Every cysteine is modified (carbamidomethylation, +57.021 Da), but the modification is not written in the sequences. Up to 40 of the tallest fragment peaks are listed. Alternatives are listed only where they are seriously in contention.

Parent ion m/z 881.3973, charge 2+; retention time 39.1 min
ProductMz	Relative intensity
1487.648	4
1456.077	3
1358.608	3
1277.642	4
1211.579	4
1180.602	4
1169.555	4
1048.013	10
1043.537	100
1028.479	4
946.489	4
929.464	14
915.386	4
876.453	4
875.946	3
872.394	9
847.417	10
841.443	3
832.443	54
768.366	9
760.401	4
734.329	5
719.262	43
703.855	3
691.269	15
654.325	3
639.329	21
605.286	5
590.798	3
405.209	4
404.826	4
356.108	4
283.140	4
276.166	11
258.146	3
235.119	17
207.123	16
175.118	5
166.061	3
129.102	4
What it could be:
1. (-17.03)-QDEEPHPVLEAEETR [0.99]
Modifications: cyclisation to pyroglutamate on the N-terminus | Formula: C74H112N20O30 | Calculated monoisotopic mass: 1760.7853 Da | Bonds covered: 12 of 14 | Neutral mass: 1760.780 Da | Order not shown by the fragments: Q1-D2, A11-E12
Fragment assignments: y1 at 175.12 | internal PH-28 at 207.12 | internal PH at 235.12 | y2 at 276.17 | b3 at 356.11 | y3 at 405.21 | y10(2+) at 590.80 | y5 at 605.29 | y11(2+) at 639.33 | a6 at 691.27 | y12(2+) at 703.86 | b6 at 719.26 | y6 at 734.33 | y13(2+) at 768.37 | y7 at 847.42 | parent-18(2+) at 872.39 | b8 at 915.39 | y8-17 at 929.46 | y8 at 946.49 | b9 at 1028.48 | y9 at 1043.54 | y10 at 1180.60 | y11 at 1277.64

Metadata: The sample was sourced from Homo sapiens. Fragmentation used: HCD.